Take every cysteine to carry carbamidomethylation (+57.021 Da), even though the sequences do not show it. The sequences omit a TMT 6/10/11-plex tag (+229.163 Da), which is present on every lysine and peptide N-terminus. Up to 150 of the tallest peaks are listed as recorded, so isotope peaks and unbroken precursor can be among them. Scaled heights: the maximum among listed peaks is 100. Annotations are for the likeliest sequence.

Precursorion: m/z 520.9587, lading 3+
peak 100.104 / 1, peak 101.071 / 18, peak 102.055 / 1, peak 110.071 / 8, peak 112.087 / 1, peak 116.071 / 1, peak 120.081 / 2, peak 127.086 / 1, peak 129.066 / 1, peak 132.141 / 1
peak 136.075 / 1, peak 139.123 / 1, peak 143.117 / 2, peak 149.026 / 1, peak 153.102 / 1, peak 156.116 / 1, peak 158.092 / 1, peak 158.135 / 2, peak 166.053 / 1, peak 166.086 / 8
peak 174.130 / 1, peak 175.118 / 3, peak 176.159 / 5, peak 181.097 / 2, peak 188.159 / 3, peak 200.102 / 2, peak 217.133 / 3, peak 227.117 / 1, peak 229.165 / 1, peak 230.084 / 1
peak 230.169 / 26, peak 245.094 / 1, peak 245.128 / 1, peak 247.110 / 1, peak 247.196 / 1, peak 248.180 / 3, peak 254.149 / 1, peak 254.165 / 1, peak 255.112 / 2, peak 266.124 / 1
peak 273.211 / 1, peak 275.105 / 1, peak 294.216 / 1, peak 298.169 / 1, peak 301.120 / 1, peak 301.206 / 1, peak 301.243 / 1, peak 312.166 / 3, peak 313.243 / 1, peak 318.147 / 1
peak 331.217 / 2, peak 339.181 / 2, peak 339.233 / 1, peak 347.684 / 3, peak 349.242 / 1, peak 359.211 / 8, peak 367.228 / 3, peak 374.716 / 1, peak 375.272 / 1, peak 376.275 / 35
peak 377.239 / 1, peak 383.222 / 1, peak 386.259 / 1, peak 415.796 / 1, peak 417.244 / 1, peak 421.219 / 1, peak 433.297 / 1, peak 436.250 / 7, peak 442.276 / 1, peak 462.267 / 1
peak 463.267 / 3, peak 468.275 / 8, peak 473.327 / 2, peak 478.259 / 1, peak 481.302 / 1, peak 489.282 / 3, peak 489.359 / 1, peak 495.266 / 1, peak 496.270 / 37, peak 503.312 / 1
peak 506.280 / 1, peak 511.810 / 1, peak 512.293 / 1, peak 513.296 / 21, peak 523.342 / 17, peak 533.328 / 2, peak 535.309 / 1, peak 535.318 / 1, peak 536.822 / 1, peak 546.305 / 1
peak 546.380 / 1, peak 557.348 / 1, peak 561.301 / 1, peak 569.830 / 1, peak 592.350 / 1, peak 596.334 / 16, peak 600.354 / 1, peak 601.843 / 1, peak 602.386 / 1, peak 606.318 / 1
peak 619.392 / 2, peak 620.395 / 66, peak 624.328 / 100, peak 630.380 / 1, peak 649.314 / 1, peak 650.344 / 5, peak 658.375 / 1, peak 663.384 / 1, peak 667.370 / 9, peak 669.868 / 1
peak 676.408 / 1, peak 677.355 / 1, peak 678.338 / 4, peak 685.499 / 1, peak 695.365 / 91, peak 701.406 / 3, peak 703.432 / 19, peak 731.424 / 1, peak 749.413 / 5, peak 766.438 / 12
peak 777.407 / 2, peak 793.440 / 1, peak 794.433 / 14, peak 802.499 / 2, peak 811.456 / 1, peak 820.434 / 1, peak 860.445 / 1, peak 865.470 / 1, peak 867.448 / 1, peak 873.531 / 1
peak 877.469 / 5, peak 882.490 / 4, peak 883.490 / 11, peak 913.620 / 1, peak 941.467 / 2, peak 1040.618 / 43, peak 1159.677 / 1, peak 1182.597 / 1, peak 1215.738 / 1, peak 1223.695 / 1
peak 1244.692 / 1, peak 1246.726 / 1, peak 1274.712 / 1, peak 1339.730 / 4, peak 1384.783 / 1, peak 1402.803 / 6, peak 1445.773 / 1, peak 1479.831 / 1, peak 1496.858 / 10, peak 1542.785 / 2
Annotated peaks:
376.275,y1 +K
523.342,y2 +F
620.395,y3 +P
359.211,b1 +E
496.270,b2 +H
624.328,b3 +Q
695.365,b4 +A
794.433,b5 +V
941.467,b6 +M(ox)
602.386,y3-H2O
703.432,y4-CH4SO
802.499,y5-CH4SO
873.531,y6-CH4SO
478.259,b2-H2O
606.318,b3-H2O
677.355,b4-H2O
678.338,b4-NH3
339.181,b4-H2O 2+
777.407,b5-NH3
877.469,b6-CH4SO
331.217,a1
468.275,a2
596.334,a3
667.370,a4
766.438,a5
200.102,internal QA
217.133,internal PF-CO
245.094,internal M(ox)P
245.128,internal PF
247.110,internal VM(ox)
266.124,internal HQ
318.147,internal AVM(ox)
101.071,imm. Q
102.055,imm. E
110.071,imm. H
120.081,imm. F
230.169,tag ion
Likeliest peptide: EHQAVM(ox)PFK
Chance of being right: 0.99
Elemental formula: C65[13C]8H115N15[15N]2O18S; Calculated monoisotopic mass: 1559.8536 Da; Matched intensity: 69%; Bonds covered: 8 of 8; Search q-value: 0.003; Measured neutral mass: 1559.854 Da; Order not fixed by the main ion series: none

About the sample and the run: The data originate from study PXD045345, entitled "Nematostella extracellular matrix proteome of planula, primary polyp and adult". The sample is from Nematostella vectensis. Experimental condition: material: decellularized mesoglea (extracellular matrix). Peptides were produced with trypsin as the protease. The data come from Q Exactive.